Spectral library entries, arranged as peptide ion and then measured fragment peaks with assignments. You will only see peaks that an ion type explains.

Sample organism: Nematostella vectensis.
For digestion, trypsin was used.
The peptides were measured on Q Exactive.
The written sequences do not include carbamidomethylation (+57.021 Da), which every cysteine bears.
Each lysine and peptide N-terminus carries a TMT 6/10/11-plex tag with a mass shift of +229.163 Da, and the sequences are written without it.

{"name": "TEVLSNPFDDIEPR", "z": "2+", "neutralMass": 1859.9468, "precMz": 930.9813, "peak_mz": [102.055, 120.081, 158.092, 175.118, 230.169, 255.144, 272.170, 303.222, 331.217, 360.154, 401.214, 432.265, 460.259, 475.182, 514.297, 531.333, 559.327, 629.323, 672.410, 741.432, 759.443, 845.488, 855.475, 873.482, 921.970, 988.470, 1102.508, 1189.546, 1232.627, 1302.620, 1347.657, 1401.694, 1530.734], "relInt": [4, 12, 9, 29, 53, 16, 100, 6, 12, 9, 4, 8, 36, 14, 50, 8, 32, 34, 25, 5, 14, 6, 10, 33, 6, 16, 8, 18, 13, 13, 14, 8, 6], "ann": ["imm. E", "imm. F", "y1-NH3", "y1", "tag ion", "y2-NH3", "y2", "a1", "b1", "PFD internal", "y3", "a2", "b2", "PFDD internal", "y4", "a3", "b3", "y5", "b4", "b5-H2O", "b5", "a6", "b6-H2O", "b6", "prec-H2O^2+", "y8", "y9", "y10", "b9", "y11", "b10", "y12", "y13"]}
P(correct): 0.99

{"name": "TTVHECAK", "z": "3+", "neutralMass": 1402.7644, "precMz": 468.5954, "peak_mz": [102.055, 110.071, 133.043, 230.169, 239.113, 249.097, 267.108, 304.174, 331.216, 376.274, 404.270, 432.264, 447.311, 503.337, 513.322, 531.332, 607.341, 640.395, 668.390, 718.373, 736.383, 797.433, 873.441, 929.467, 957.463], "relInt": [5, 100, 3, 21, 2, 2, 4, 1, 5, 20, 2, 24, 20, 12, 6, 47, 25, 5, 23, 4, 16, 9, 2, 2, 4], "ann": ["imm. E", "imm. H", "imm. C(cam)", "tag ion", "HE-CO internal", "HE-H2O internal", "HE internal", "y3^2+", "b1", "y1", "a2", "b2", "y2", "a3", "b3-H2O", "b3", "y3", "a4", "b4", "y4-H2O", "y4", "b5", "y5", "a6", "b6"]}
P(correct): 0.99

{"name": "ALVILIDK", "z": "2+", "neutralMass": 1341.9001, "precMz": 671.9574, "peak_mz": [213.159, 230.169, 273.212, 301.206, 376.274, 386.295, 414.290, 485.364, 491.300, 513.358, 604.383, 626.442, 662.950, 711.529, 717.469, 739.524, 830.551, 852.610, 929.620, 967.633, 1042.701], "relInt": [10, 100, 16, 68, 95, 13, 66, 13, 28, 83, 32, 53, 8, 4, 41, 40, 41, 7, 20, 20, 13], "ann": ["LV internal", "tag ion", "a1", "b1", "y1", "a2", "b2", "a3", "y2", "b3", "y3", "b4", "prec-H2O^2+", "a5", "y4", "b5", "y5", "b6", "y6", "b7", "y7"]}
P(correct): 0.99

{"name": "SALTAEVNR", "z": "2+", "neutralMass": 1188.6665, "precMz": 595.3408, "peak_mz": [102.055, 112.087, 158.092, 175.118, 230.169, 272.135, 289.161, 289.206, 317.201, 360.243, 371.203, 388.235, 473.327, 501.322, 588.308, 602.370, 655.394, 673.406, 689.356, 774.455, 802.446, 873.472, 901.515], "relInt": [14, 12, 13, 66, 100, 13, 4, 8, 18, 4, 6, 24, 5, 15, 4, 16, 4, 22, 9, 4, 49, 16, 10], "ann": ["imm. E", "imm. R-NH3", "y1-NH3", "y1", "tag ion", "y2-NH3", "y2", "a1", "b1", "a2", "y3-NH3", "b2", "a3", "b3", "y5", "b4", "b5-H2O", "b5", "y6", "a6", "b6", "y8", "b7"]}
P(correct): 0.99